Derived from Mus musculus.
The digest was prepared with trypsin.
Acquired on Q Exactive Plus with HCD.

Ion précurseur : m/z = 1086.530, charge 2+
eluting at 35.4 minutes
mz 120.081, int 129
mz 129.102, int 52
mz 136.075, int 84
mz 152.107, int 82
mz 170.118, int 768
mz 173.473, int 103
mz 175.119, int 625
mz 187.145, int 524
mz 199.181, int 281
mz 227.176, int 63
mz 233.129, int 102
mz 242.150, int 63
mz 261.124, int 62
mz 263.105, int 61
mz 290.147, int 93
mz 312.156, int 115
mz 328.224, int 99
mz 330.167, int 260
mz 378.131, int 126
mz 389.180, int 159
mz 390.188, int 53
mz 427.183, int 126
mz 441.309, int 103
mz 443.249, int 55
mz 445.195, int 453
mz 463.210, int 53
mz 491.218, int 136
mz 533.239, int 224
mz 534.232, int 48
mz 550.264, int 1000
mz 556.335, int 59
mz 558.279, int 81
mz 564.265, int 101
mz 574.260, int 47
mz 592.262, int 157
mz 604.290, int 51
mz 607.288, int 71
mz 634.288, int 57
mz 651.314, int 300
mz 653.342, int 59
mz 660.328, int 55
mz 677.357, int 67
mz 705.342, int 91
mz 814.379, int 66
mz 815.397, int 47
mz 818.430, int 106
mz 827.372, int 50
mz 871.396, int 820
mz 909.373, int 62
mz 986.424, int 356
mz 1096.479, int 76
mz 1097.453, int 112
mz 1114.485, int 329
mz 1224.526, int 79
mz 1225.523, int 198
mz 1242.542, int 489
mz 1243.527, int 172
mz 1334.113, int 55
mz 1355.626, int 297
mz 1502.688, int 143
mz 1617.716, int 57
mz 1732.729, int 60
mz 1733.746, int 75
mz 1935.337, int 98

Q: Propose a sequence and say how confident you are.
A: LIK(hib)DDFLQQNGYTPYDR
Confidence: 90%

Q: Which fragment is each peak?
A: 120.081 = imm F; 136.075 = imm Y; 175.119 = y1; 199.181 = a2; 227.176 = b2; 290.147 = y2; 378.131 = int(DDF); 441.309 = b3; 443.249 = int(IK(hib)D); 445.195 = int(K(hib)DD); 491.218 = int(DDFL); 533.239 = y4-NH3; 550.264 = y4; 556.335 = b4; 558.279 = int(IK(hib)DD); 592.262 = int(K(hib)DDF); 634.288 = y5-NH3; 651.314 = y5; 814.379 = y6; 818.430 = b6; 871.396 = y7; 1096.479 = y9-NH3; 1224.526 = y10-NH3

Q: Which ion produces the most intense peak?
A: m/z 550.264 is assigned as y4, that is, the last 4 residues (PYDR), charge 1+.

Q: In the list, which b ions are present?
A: b2, b3, b4 and b6.

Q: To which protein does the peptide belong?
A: V-type proton ATPase catalytic subunit A (Atp6v1a, P50516), residues 514 to 530.

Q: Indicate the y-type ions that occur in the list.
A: y1, y2, y4, y5, y6 and y7.